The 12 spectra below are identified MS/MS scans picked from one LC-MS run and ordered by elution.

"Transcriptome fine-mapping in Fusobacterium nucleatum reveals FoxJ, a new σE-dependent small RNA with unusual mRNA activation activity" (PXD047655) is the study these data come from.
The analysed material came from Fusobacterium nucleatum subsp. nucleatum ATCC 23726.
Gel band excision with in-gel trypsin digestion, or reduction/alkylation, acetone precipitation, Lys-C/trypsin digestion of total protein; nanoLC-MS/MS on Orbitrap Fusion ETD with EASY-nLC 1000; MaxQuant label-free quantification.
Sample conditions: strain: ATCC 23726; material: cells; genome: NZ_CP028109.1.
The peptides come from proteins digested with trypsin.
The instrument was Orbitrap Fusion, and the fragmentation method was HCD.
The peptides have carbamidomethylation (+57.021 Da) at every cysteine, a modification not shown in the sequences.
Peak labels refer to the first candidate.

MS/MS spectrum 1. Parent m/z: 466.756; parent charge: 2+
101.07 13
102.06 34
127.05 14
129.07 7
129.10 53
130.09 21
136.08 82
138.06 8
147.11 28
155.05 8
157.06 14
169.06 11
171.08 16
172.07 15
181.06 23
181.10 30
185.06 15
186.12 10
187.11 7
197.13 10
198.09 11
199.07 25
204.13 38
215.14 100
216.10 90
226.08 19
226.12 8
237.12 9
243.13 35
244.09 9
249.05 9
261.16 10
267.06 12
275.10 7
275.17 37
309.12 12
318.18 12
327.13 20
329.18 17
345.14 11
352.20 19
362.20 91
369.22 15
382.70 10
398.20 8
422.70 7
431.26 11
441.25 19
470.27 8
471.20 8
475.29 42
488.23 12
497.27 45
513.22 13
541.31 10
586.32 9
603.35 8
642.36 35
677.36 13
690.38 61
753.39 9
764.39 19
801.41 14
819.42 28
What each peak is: 147.11: y1 | 204.13: y2 | 275.17: y3 | 362.20: y4 | 475.29: y5 | 603.35: y6 | 690.38: y7 | 819.42: y8 | 243.13: b2 | 129.10: y1-H2O | 130.09: y1-NH3 | 186.12: y2-H2O | 187.11: y2-NH3 | 586.32: y6-NH3 | 801.41: y8-H2O | 215.14: a2 | 198.09: int SAG-H2O | 216.10: int SAG | 327.13: int ESQ-H2O | 329.18: int SQI | 345.14: int ESQ | 101.07: imm Q | 102.06: imm E
Suggested sequence: IESQISAGK
ID confidence: 99%
Lower-ranked matches: none in contention
Modified residues: none
Organism: Fusobacterium nucleatum
Measured neutral mass: 931.497 Da
Residues whose order the peaks leave open: none
Likely also present: YQTATPPR (2+, m/z 467.24): 369.22: y3 | 470.27: y4 | 541.31: y5 | 642.36: y6

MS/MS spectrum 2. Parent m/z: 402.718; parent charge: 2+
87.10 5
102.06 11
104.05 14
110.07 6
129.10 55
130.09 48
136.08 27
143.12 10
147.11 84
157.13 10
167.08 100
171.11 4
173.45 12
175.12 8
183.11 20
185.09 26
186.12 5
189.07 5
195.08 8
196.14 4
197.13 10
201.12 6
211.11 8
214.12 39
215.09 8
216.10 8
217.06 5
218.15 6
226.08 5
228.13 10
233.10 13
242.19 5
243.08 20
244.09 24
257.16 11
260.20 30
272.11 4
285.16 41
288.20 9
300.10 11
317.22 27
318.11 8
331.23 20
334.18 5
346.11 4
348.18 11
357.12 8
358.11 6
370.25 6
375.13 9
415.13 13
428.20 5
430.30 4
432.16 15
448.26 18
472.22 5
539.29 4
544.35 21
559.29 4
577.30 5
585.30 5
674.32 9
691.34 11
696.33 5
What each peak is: 147.11: y1 | 260.20: y2 | 331.23: y3 | 430.30: y4 | 544.35: y6 | 318.11: b3 | 375.13: b4 | 129.10: y1-H2O | 130.09: y1-NH3 | 242.19: y2-H2O | 243.08: b2-H2O | 300.10: b3-H2O | 357.12: b4-H2O | 102.06: a1 | 233.10: a2 | 214.12: int GGV | 285.16: int GGVA | 104.05: imm M
Suggested sequence: EMGGVAIK
ID confidence: 98%
Lower-ranked matches: none in contention
Modified residues: none
Organism: Fusobacterium nucleatum
Measured neutral mass: 803.421 Da
Residues whose order the peaks leave open: E1-M2
Likely also present: LNEMGIK (2+, m/z 402.72): 228.13: b2 | 317.22: y3 | 448.26: y4 | 577.30: y5 | 691.34: y6

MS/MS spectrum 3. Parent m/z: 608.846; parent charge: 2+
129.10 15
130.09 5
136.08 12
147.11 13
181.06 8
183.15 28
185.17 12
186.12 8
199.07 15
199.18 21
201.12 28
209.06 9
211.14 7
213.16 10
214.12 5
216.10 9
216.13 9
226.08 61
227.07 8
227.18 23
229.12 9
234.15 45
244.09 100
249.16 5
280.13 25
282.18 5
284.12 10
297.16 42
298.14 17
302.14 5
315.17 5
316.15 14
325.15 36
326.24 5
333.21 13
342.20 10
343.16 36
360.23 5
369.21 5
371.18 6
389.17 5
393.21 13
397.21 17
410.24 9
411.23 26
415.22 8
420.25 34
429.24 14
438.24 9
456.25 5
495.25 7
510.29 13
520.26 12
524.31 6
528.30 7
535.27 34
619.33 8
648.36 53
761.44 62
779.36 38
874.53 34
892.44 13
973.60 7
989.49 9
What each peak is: 147.11: y1 | 234.15: y2 | 333.21: y3 | 420.25: y4 | 535.27: y5 | 648.36: y6 | 761.44: y7 | 874.53: y8 | 973.60: y9 | 244.09: b2 | 343.16: b3 | 456.25: b4 | 129.10: y1-H2O | 130.09: y1-NH3 | 216.13: y2-H2O | 226.08: b2-H2O | 227.07: b2-NH3 | 325.15: b3-H2O | 438.24: b4-H2O | 216.10: a2 | 315.17: a3 | 185.17: int VI-CO | 186.12: int NV-CO | 199.18: int II-CO | 201.12: int ID-CO | 213.16: int VI | 214.12: int NV | 227.18: int II | 229.12: int ID | 284.12: int DSV-H2O | 298.14: int IDS-H2O | 302.14: int DSV | 316.15: int IDS | 326.24: int VII | 342.20: int IID | 389.17: int DSVS | 415.22: int IDSV | 429.24: int IIDS
Suggested sequence: ENVIIIDSVSK
ID confidence: 99%
Lower-ranked matches: none in contention
Modified residues: none
Organism: Fusobacterium nucleatum
Measured neutral mass: 1215.677 Da
Residues whose order the peaks leave open: E1-N2

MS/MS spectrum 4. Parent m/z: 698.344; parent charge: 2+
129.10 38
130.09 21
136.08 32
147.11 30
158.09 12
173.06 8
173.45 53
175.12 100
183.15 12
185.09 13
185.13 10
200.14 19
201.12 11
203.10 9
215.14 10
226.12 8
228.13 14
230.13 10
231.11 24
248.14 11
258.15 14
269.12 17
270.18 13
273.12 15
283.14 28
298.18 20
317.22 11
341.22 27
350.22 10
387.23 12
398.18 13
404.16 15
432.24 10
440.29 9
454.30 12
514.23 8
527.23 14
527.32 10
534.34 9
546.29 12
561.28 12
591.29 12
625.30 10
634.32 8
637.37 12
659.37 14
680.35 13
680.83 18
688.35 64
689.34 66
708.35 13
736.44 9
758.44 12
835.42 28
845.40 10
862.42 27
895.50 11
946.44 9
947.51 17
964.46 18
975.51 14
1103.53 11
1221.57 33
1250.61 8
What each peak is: 175.12: y1 | 591.29: y5 | 688.35: y6 | 835.42: y7 | 964.46: y8 | 634.32: y10^2+ | 432.24: b3 | 561.28: b4 | 708.35: b5 | 862.42: b7 | 975.51: b8 | 1221.57: b10 | 158.09: y1-NH3 | 273.12: y2-NH3 | 404.16: y3-NH3 | 946.44: y8-H2O | 1103.53: y9-NH3 | 1250.61: y10-NH3 | 845.40: b7-NH3 | 248.14: a2 | 680.35: a5 | 947.51: a8 | 689.34: parent-H2O^2+ | 514.23: int PGIMD
Suggested sequence: QFREFPGIMDR
ID confidence: 99%
Lower-ranked matches: none in contention
Modified residues: none
Organism: Fusobacterium nucleatum
Measured neutral mass: 1394.673 Da
Residues whose order the peaks leave open: F2-R3, M9-D10

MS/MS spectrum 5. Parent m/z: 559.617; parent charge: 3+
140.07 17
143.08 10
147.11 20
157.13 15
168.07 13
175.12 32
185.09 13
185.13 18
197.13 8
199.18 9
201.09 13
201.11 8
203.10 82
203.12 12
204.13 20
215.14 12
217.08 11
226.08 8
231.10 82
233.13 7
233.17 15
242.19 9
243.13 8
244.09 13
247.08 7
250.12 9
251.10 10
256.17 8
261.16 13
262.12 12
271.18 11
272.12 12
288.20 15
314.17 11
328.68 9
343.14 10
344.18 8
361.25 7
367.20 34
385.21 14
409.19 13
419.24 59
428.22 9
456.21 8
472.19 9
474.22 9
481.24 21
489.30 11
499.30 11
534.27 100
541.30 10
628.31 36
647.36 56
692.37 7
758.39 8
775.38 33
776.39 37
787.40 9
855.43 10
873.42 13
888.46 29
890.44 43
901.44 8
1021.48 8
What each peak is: 175.12: y1 | 288.20: y2 | 419.24: y3 | 534.27: y4 | 647.36: y5 | 776.39: y6 | 890.44: y7 | 1021.48: y8 | 242.19: b2 | 328.68: b6^2+ | 787.40: b7 | 901.44: b8 | 271.18: y2-NH3 | 758.39: y6-H2O | 873.42: y7-NH3 | 541.30: b5-H2O | 343.14: int PMN | 472.19: int PMNE
Suggested sequence: IKTDTPMNELDMLR
ID confidence: 99%
Lower-ranked matches: none in contention
Modified residues: none
Organism: Fusobacterium nucleatum
Measured neutral mass: 1675.829 Da
Residues whose order the peaks leave open: I1-K2, T3-P6
Likely also present: TELFFNYGK (2+, m/z 559.78): 147.11: y1 | 204.13: y2 | 231.10: b2 | 344.18: b3 | 367.20: y3 | 481.24: y4 | 628.31: y5 | 775.38: y6 | 888.46: y7

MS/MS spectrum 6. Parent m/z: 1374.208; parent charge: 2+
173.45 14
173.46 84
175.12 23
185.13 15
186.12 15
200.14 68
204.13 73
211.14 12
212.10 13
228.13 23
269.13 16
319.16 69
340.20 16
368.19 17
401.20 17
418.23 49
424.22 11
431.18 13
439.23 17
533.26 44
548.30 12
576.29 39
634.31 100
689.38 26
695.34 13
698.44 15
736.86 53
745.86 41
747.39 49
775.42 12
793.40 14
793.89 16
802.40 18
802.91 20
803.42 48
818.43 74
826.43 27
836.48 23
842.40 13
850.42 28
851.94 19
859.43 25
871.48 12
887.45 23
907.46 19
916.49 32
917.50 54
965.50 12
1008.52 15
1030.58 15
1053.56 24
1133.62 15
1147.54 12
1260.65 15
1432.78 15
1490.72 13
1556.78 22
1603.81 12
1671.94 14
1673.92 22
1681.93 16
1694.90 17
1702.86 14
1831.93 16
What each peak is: 204.13: y2 | 319.16: y3 | 418.23: y4 | 533.26: y5 | 634.31: y6 | 747.39: y7 | 818.43: y8 | 917.50: y9 | 1030.58: y10 | 1831.93: y17 | 1260.65: y24^2+ | 228.13: b2 | 439.23: b4 | 803.42: b8 | 1053.56: b10 | 859.43: b16^2+ | 965.50: b18^2+ | 186.12: y2-H2O | 401.20: y4-NH3 | 850.42: b16-H2O^2+ | 907.46: b17-NH3^2+ | 200.14: a2 | 775.42: a8 | 185.13: int AI | 211.14: int IP | 212.10: int PN | 269.13: int PNG | 368.19: int PNGV | 431.18: int TDVD | 576.29: int PNGVAH
Suggested sequence: NIPNGVAHIHSTFNNTIVAITDVDGK
ID confidence: 98%
Lower-ranked matches: none in contention
Modified residues: none
Organism: Fusobacterium nucleatum
Measured neutral mass: 2746.401 Da
Residues whose order the peaks leave open: N1-I2, P3-N4, G5-H8, S11-T16, G25-K26

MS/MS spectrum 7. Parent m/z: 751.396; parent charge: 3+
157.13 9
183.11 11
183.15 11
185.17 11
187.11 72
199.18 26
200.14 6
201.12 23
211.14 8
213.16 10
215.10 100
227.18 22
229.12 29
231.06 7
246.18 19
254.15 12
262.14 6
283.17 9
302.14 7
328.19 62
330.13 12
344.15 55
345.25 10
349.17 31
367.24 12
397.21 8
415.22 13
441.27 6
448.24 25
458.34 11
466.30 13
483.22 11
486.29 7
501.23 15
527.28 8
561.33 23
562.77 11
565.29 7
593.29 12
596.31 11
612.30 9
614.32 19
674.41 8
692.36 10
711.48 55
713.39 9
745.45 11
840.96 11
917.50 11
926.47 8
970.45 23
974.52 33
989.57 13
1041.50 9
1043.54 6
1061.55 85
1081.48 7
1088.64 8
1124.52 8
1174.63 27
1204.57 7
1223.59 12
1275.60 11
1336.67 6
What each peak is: 246.18: y2 | 345.25: y3 | 458.34: y4 | 711.48: y7 | 989.57: y9 | 1088.64: y10 | 840.96: y15^2+ | 229.12: b2 | 344.15: b3 | 201.12: a2 | 254.15: int PGV | 330.13: int DDV | 367.24: int PGVL | 466.30: int PGVLV | 593.29: int PIMNH | 692.36: int PIMNHV
Suggested sequence: IDDVEPIMNHVYDPGVLVVK
ID confidence: 90%
Lower-ranked matches: none in contention
Modified residues: none
Organism: Fusobacterium nucleatum
Measured neutral mass: 2251.166 Da
Residues whose order the peaks leave open: I1-D2, V4-E5, P6-H10, Y12-D13, P14-V16, V19-K20
Likely also present: DVLLSGGDALLVSDK (2+, m/z 751.41): 215.10: b2 | 262.14: y2 | 328.19: b3 | 349.17: y3 | 441.27: b4 | 448.24: y4 | 561.33: y5 | 674.41: y6 | 745.45: y7 | 917.50: y9 | 974.52: y10 | 1061.55: y11 | 1174.63: y12

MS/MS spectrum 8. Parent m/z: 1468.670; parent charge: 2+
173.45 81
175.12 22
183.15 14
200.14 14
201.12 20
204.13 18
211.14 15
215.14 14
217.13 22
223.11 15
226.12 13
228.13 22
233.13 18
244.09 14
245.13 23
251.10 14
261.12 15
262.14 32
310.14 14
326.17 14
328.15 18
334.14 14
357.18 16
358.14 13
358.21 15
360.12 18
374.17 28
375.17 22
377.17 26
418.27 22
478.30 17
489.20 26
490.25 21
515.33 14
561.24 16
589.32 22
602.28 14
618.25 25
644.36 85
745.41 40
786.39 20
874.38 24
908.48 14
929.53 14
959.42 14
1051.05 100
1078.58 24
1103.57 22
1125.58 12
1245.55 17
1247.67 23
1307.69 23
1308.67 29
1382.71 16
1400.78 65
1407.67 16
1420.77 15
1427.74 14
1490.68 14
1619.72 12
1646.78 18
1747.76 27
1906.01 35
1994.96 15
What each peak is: 262.14: y2 | 377.17: y3 | 490.25: y4 | 589.32: y5 | 874.38: b7 | 1245.55: b10 | 1747.76: b14 | 1125.58: y10-CH4SO
Suggested sequence: MENLRDDIEEMIEEPM[Oxidation]DIQVIDDK
ID confidence: 85%
Lower-ranked matches: none in contention
Modified residues: oxidation on M16
Organism: Fusobacterium nucleatum
Measured neutral mass: 2935.325 Da
Residues whose order the peaks leave open: M1-D7, I8-E10, M11-E14, P15-Q19, D23-K24

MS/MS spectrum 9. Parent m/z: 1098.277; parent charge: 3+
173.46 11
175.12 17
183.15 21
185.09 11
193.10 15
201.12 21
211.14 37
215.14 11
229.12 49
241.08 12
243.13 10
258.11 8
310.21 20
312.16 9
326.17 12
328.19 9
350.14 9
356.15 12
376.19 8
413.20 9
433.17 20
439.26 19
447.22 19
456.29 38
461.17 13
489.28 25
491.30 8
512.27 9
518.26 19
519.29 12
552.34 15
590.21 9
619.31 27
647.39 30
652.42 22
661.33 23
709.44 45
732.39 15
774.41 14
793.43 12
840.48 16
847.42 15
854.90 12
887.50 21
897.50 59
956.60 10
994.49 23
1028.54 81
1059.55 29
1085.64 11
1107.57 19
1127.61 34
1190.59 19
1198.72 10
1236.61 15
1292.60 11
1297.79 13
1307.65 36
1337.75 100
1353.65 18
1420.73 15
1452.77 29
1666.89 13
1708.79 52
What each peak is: 175.12: y1 | 456.29: y4 | 652.42: y6 | 709.44: y7 | 840.48: y8 | 897.50: y9 | 1028.54: y10 | 1127.61: y11 | 1337.75: y13 | 1452.77: y14 | 519.29: b4 | 647.39: b5 | 956.60: b8 | 1085.64: b9 | 1198.72: b10 | 1297.79: b11 | 491.30: a4 | 310.21: int PLV | 312.16: int VDP | 326.17: int DPL | 439.26: int PLVE | 552.34: int PLVEI
Suggested sequence: KYNLKPLVEIVATGTGGVDPLVMGMGPVPAIR
ID confidence: 99%
Lower-ranked matches: none in contention
Modified residues: none
Organism: Fusobacterium nucleatum
Measured neutral mass: 3291.809 Da
Residues whose order the peaks leave open: K1-L4, P6-V8, A12-V18, P20-L21, P27-V28, P29-I31

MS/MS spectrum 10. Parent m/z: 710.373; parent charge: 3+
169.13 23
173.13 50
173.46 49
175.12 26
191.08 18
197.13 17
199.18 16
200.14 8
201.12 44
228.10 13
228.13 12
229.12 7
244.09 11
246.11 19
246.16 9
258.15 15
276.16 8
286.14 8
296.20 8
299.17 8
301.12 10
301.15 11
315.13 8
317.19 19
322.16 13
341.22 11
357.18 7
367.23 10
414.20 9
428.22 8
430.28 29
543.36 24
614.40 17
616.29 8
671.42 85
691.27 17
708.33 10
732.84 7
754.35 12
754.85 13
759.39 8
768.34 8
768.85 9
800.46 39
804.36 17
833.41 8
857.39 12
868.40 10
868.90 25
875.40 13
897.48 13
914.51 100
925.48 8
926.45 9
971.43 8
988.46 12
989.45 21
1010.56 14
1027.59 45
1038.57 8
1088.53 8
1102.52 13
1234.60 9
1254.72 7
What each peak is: 175.12: y1 | 246.16: y2 | 317.19: y3 | 430.28: y4 | 543.36: y5 | 614.40: y6 | 671.42: y7 | 800.46: y8 | 914.51: y9 | 1027.59: y10 | 1254.72: y12 | 246.11: b3 | 691.27: b8 | 804.36: b9 | 875.40: b10 | 989.45: b11 | 1102.52: b12 | 897.48: y9-NH3 | 1010.56: y10-NH3 | 228.10: b3-H2O | 857.39: b10-H2O | 971.43: b11-H2O | 200.14: int NI-CO | 201.12: int DL-CO | 228.13: int NI | 229.12: int DL | 244.09: int NE | 299.17: int LAN | 301.12: int NEG | 315.13: int AGAD | 341.22: int NIL | 357.18: int LNE | 414.20: int DLAN
Suggested sequence: TSGMAGADLANILNEGAILAAR
ID confidence: 99%
Lower-ranked matches: none in contention
Modified residues: none
Organism: Fusobacterium nucleatum
Measured neutral mass: 2128.097 Da
Residues whose order the peaks leave open: T1-G3, M4-D8

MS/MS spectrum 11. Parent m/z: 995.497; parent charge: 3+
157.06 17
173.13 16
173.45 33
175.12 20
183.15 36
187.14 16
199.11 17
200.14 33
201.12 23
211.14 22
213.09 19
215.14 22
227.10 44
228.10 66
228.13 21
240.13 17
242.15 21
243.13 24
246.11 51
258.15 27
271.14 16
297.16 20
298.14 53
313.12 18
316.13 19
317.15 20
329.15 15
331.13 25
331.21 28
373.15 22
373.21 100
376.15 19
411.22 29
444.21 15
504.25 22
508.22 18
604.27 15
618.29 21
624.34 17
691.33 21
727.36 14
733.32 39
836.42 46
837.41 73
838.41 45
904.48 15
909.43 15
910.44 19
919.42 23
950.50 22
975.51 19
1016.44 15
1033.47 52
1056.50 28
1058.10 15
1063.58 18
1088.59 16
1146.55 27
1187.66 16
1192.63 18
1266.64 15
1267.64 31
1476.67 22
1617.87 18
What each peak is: 373.21: y3 | 504.25: y4 | 618.29: y5 | 733.32: y6 | 919.42: y8 | 1033.47: y9 | 1146.55: y10 | 1476.67: y13 | 246.11: b3 | 317.15: b4 | 727.36: b8 | 258.15: y2-H2O | 1016.44: y9-NH3 | 157.06: b2-H2O | 228.10: b3-H2O | 240.13: int AAP | 271.14: int NGV | 298.14: int APE | 313.12: int SNE-H2O | 329.15: int VDN | 331.13: int SNE | 411.22: int PEAL | 444.21: int LSNE
Suggested sequence: SSAAPEALWLNGVVLSNEINSVDNMPEK
ID confidence: 90%
Lower-ranked matches: none in contention
Modified residues: none
Organism: Fusobacterium nucleatum
Measured neutral mass: 2983.469 Da
Residues whose order the peaks leave open: S1-A3, P5-L8, W9-L15, S16-E18, S21-V22, P26-K28

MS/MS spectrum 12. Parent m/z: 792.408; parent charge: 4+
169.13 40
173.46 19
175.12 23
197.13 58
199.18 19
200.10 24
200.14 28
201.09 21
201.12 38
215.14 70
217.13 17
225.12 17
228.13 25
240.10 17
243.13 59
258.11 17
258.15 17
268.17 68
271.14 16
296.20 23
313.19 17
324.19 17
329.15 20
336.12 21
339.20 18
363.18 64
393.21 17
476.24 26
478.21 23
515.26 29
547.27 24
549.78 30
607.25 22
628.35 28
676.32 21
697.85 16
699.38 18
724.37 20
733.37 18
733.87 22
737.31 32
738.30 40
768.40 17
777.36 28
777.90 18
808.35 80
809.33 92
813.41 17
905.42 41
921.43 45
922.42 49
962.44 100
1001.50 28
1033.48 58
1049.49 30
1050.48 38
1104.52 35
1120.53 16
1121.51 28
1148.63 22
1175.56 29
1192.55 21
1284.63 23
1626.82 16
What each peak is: 476.24: y4 | 547.27: y5 | 676.32: y6 | 777.36: y7 | 905.42: y9 | 962.44: y10 | 1033.48: y11 | 1104.52: y12 | 1175.56: y13 | 243.13: b2 | 777.90: b15^2+ | 813.41: b16^2+ | 258.15: y2-H2O | 225.12: b2-H2O | 324.19: b3-H2O | 697.85: b13-H2O^2+ | 733.37: b14-H2O^2+ | 215.14: a2 | 200.10: int AAG | 268.17: int APV | 271.14: int AAAG | 313.19: int AVAA | 339.20: int AAPV | 733.87: b14-H2O^2+ 13C
Suggested sequence: ELVSALEEHFGVTAAAPVAVAAAGGATEAAEEK
ID confidence: 90%
Lower-ranked matches: none in contention
Modified residues: none
Organism: Fusobacterium nucleatum
Measured neutral mass: 3165.603 Da
Residues whose order the peaks leave open: E1-L2, V3-A15, P17-V20, G25-A26, A30-K33